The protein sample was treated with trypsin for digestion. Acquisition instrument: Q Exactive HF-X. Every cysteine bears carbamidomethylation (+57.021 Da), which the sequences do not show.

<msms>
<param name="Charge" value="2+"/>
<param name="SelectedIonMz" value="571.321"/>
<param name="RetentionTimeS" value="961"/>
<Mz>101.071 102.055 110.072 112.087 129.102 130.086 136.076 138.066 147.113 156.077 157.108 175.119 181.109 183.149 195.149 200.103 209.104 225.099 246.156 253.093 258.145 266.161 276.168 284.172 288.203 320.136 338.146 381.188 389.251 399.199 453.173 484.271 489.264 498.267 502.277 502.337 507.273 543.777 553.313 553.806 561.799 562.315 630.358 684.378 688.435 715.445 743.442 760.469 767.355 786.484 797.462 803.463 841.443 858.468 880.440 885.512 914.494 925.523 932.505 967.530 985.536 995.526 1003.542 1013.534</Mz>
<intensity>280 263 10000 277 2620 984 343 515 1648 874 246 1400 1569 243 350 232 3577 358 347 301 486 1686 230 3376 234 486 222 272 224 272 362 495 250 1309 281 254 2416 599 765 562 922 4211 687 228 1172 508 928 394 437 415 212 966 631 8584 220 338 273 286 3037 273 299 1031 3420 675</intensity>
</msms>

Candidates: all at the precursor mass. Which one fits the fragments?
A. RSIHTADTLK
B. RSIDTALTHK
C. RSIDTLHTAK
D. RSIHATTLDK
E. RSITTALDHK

The answer is E.

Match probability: 99%
Peaks accounted for:
m/z 147.113: y1
m/z 284.172: y2
m/z 399.199: y3
m/z 985.536: y9
m/z 630.358: b6
m/z 743.442: b7
m/z 858.468: b8
m/z 995.526: b9
m/z 498.267: b9(2+)
m/z 129.102: y1-H2O
m/z 130.086: y1-NH3
m/z 266.161: y2-H2O
m/z 381.188: y3-H2O
m/z 967.530: y9-H2O
m/z 841.443: b8-NH3
m/z 489.264: b9-H2O(2+)
m/z 715.445: a7
m/z 562.315: parent-H2O(2+)
m/z 225.099: int(DH-CO)
m/z 253.093: int(DH)
m/z 110.072: Imm-H
m/z 112.087: Imm-R-NH3